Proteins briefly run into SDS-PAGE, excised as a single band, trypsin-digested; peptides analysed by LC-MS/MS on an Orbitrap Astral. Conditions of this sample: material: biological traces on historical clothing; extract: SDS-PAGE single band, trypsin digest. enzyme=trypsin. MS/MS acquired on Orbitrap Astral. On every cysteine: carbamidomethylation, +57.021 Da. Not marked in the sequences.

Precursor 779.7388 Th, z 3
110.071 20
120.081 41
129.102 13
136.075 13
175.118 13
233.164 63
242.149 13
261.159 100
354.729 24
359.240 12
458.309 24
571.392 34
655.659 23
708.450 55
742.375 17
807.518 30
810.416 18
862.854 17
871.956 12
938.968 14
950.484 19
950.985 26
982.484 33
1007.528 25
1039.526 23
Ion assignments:
110.071,imm(H)
120.081,imm(F)
175.118,y1
233.164,a2
261.159,b2
354.729,y6 2+
359.240,y3
458.309,y4
571.392,y5
708.450,y6
807.518,y7
810.416,y14 2+
938.968,y17 2+
950.484,y18-CH4SO 2+
950.985,y18-CH4SO 2+ M+1
982.484,y18 2+
Interpretation: IFISAGEHDM(ox)ADNIVHIVLAR
Posterior probability: 99%
Elemental formula: C103H165N29O31S | Calculated mass: 2336.1947 Da | Explained intensity: 77% | Backbone bonds with an ion: 10 of 20 | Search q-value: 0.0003 | Precursor neutral mass: 2336.195 Da | Stretches of unproven order: I1-F2, A5-E7, H8-I14, L19-A20